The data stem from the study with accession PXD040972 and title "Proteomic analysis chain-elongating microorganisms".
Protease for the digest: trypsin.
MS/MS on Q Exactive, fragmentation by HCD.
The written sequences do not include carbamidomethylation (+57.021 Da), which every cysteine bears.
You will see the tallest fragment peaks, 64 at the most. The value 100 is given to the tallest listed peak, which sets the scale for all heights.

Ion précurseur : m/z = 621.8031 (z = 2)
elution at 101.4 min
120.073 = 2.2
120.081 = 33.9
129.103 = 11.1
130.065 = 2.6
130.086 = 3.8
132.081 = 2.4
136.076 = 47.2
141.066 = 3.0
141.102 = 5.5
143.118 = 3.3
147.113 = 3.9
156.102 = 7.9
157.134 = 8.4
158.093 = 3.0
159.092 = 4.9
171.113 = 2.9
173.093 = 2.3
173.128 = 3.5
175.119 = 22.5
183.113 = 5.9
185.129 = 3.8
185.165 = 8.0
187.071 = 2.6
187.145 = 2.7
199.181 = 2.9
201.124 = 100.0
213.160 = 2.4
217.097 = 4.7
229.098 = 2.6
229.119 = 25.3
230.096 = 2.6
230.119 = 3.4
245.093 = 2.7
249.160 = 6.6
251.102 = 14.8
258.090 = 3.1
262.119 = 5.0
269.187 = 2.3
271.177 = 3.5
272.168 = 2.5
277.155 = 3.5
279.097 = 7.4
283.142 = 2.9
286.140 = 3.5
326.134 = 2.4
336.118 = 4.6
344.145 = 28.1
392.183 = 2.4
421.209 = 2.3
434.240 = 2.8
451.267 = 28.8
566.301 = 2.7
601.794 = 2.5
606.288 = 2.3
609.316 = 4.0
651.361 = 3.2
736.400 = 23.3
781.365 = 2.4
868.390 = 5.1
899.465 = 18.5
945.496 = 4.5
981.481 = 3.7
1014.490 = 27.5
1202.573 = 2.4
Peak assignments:
y1 +R: 175.12
y3 +YL: 451.27
y6 +LGD: 736.40
y7 +Y: 899.47
y8 +D: 1014.49
b2 +DI: 229.12
b3 +D: 344.15
y1-NH3: 158.09
y2-NH3: 271.18
y3-NH3: 434.24
y5-NH3: 606.29
b3-H2O: 326.13
a2: 201.12
int(LG-CO): 143.12
int(LG): 171.11
int(YL-CO): 249.16
int(DY-CO): 251.10
int(YL): 277.16
int(DY): 279.10
int(LGD): 286.14
int(GDY): 336.12
int(IDY): 392.18
imm Y: 136.08
Possible sequences:
- DIDYLGDYLR - high
Mods: none | Theoretical neutral mass: 1241.5928 Da | Share of listed intensity explained: 67% | Bond coverage: 5 of 9 | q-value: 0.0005 | Measured neutral mass: 1241.592 Da | Residues whose order the peaks leave open: D1-I2, L5-D7, Y8-L9